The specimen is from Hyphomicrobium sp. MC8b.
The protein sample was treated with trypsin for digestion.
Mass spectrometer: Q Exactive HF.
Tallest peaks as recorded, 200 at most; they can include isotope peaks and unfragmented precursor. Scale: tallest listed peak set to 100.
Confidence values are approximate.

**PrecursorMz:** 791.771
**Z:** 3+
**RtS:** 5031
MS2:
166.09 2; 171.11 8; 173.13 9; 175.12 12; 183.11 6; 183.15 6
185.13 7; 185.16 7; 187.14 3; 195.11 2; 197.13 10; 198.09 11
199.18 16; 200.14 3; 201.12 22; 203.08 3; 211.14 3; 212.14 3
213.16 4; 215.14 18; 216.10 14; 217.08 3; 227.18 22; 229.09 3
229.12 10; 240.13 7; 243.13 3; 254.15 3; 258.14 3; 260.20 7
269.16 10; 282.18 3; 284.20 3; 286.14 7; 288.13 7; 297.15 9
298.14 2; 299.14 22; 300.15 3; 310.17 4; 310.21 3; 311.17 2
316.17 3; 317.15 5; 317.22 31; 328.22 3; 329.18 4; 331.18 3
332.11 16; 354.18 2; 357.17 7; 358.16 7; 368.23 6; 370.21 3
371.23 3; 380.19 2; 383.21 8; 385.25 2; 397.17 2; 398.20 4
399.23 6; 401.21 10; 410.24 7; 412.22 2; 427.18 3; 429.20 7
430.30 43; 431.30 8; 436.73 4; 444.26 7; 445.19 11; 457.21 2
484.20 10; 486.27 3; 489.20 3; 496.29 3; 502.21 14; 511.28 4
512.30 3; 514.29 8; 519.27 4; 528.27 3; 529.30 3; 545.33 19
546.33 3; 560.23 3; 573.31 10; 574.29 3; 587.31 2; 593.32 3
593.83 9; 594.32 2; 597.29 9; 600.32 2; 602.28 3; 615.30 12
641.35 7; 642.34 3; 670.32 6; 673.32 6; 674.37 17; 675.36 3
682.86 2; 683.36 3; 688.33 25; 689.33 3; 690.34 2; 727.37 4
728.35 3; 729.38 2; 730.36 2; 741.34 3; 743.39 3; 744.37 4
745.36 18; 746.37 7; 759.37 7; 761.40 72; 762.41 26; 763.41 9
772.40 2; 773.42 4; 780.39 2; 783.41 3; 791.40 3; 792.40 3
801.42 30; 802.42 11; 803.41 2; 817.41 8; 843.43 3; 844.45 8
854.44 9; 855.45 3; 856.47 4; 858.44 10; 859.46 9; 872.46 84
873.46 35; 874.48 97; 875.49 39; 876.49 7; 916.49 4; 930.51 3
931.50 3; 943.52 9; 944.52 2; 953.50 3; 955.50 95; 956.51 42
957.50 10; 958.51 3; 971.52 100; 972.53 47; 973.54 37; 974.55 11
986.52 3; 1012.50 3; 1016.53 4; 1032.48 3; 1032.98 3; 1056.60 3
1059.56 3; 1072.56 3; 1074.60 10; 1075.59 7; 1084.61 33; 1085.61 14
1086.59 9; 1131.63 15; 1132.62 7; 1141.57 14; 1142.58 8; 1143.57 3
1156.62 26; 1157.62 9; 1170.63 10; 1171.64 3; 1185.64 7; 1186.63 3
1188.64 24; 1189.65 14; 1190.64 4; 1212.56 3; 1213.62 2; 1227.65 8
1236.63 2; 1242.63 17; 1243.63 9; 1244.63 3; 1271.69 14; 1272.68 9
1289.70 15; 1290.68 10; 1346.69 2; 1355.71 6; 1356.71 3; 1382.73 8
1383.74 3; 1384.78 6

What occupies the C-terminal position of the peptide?
Lysine [K].

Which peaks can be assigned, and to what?
y2 +IK (260.20), y3 +G (317.22), y4 +L (430.30), y5 +D (545.33), y6 +E (674.37), y7 +S (761.40), y8 +I (874.48), y10 +TV (1074.60), y11 +G (1131.63), y12 +G (1188.64), y13 +T (1289.70), b2 +KA (200.14), b3 +M (331.18), b4 +L (444.26), b5 +E (573.31), b6 +D (688.33), b7 +I (801.42), b7(2+) (401.21), b8 +A (872.46), b8(2+) (436.73), b9 +V (971.52), b9(2+) (486.27), b10 +L (1084.61), y7-H2O (743.39), y8-H2O (856.47), y10-H2O (1056.60), y12-H2O (1170.63), y13-H2O (1271.69), y14-H2O (1384.78), b2-NH3 (183.11), b6-H2O (670.32), b7-H2O (783.41), b8-H2O (854.44), b9-H2O (953.50), b13-H2O(2+) (641.35), b14-H2O (1382.73), int AV (171.11), int TV-CO (173.13), int IA (185.13), int VL-CO (185.16), int LT-CO (187.14), int LT-H2O (197.13), int TGG-H2O (198.09), int TV (201.12), int AM (203.08), int VL (213.16), int LT (215.14), int TGG (216.10), int SE (217.08), int DI (229.12), int GTV-H2O (240.13), int LE (243.13), int GTV (258.14), int IAV (284.20), int DLG (286.14), int DIA (300.15), int AML (316.17), int TGGT (317.15), int LTGG (329.18), int SED (332.11), int LED (358.16), int VLTG (371.23), int DIAV (399.23), int EDIA (429.20), int ISED (445.19), int MLED (489.20), y4+i (431.30), y5+i (546.33), y7+i (762.41), b7+i (802.42), b8+i (873.46), y8+i (875.49), b9+i (972.53), y10+i (1075.59), b10+i (1085.61), y12-H2O+i (1171.64), y12+i (1189.65), y13-H2O+i (1272.68), b14-H2O+i (1383.74)

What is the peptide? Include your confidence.
KAMLEDIAVLTGGTVISEDLGIK (99%)
Another precursor seems to contribute: ILITWPLPEAAMAR [z=2] - y1 (175.12), b2 (227.18), y5 (519.27), y7 (745.36), y9 (955.50), y11 (1242.63), y12 (1355.71)